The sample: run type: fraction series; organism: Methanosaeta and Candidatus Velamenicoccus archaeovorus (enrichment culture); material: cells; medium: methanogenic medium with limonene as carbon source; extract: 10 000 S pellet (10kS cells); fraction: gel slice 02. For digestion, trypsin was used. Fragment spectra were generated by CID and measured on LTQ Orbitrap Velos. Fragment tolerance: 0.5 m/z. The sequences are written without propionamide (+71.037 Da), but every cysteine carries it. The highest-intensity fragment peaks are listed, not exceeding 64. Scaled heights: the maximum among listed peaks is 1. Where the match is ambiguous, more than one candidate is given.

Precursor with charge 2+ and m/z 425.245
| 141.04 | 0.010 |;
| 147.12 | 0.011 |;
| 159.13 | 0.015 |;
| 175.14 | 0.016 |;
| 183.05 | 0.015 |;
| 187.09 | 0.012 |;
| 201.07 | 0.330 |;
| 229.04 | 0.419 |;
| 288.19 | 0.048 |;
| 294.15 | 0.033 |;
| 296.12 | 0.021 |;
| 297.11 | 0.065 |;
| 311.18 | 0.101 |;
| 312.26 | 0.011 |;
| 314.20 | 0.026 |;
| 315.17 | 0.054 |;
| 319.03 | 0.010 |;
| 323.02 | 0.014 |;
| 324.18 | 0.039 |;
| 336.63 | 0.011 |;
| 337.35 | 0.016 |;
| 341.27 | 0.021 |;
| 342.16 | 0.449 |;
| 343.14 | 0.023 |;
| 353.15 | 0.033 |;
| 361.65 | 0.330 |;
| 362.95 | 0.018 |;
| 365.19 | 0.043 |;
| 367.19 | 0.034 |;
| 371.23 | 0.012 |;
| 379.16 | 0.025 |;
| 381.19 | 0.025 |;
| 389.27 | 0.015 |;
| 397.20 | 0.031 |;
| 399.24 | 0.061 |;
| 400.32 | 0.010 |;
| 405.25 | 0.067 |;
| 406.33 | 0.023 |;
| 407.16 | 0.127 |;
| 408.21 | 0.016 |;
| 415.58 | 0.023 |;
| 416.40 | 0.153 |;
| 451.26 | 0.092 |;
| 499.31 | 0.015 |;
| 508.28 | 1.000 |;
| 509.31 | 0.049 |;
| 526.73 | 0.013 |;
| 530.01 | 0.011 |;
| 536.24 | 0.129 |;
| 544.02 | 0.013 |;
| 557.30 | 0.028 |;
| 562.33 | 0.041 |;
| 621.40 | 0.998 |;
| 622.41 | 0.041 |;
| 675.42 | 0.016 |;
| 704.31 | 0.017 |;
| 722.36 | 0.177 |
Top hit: DLIGYIR [very strong]
Mods: none | Calculated monoisotopic mass: 848.4756 Da | Cleavages seen: 4 of 6 | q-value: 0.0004 | Observed mass: 848.475 Da
Peaks accounted for:
| 141.04 | 0.010 | = unassigned;
| 147.12 | 0.011 | = unassigned;
| 159.13 | 0.015 | = unassigned;
| 175.14 | 0.016 | = unassigned;
| 183.05 | 0.015 | = unassigned;
| 187.09 | 0.012 | = unassigned;
| 201.07 | 0.330 | = a2;
| 229.04 | 0.419 | = b2;
| 288.19 | 0.048 | = y2;
| 294.15 | 0.033 | = unassigned;
| 296.12 | 0.021 | = unassigned;
| 297.11 | 0.065 | = unassigned;
| 311.18 | 0.101 | = y5^2+;
| 312.26 | 0.011 | = unassigned;
| 314.20 | 0.026 | = a3;
| 315.17 | 0.054 | = unassigned;
| 319.03 | 0.010 | = unassigned;
| 323.02 | 0.014 | = unassigned;
| 324.18 | 0.039 | = b3-H2O;
| 336.63 | 0.011 | = unassigned;
| 337.35 | 0.016 | = unassigned;
| 341.27 | 0.021 | = unassigned;
| 342.16 | 0.449 | = b3;
| 343.14 | 0.023 | = unassigned;
| 353.15 | 0.033 | = unassigned;
| 361.65 | 0.330 | = unassigned;
| 362.95 | 0.018 | = unassigned;
| 365.19 | 0.043 | = unassigned;
| 367.19 | 0.034 | = unassigned;
| 371.23 | 0.012 | = unassigned;
| 379.16 | 0.025 | = unassigned;
| 381.19 | 0.025 | = b4-H2O;
| 389.27 | 0.015 | = unassigned;
| 397.20 | 0.031 | = unassigned;
| 399.24 | 0.061 | = b4;
| 400.32 | 0.010 | = b4 iso1;
| 405.25 | 0.067 | = unassigned;
| 406.33 | 0.023 | = unassigned;
| 407.16 | 0.127 | = unassigned;
| 408.21 | 0.016 | = unassigned;
| 415.58 | 0.023 | = unassigned;
| 416.40 | 0.153 | = parent-H2O^2+;
| 451.26 | 0.092 | = y3;
| 499.31 | 0.015 | = unassigned;
| 508.28 | 1.000 | = y4;
| 509.31 | 0.049 | = y4 iso1;
| 526.73 | 0.013 | = unassigned;
| 530.01 | 0.011 | = unassigned;
| 536.24 | 0.129 | = unassigned;
| 544.02 | 0.013 | = unassigned;
| 557.30 | 0.028 | = unassigned;
| 562.33 | 0.041 | = b5;
| 621.40 | 0.998 | = y5;
| 622.41 | 0.041 | = y5 iso1;
| 675.42 | 0.016 | = unassigned;
| 704.31 | 0.017 | = unassigned;
| 722.36 | 0.177 | = unassigned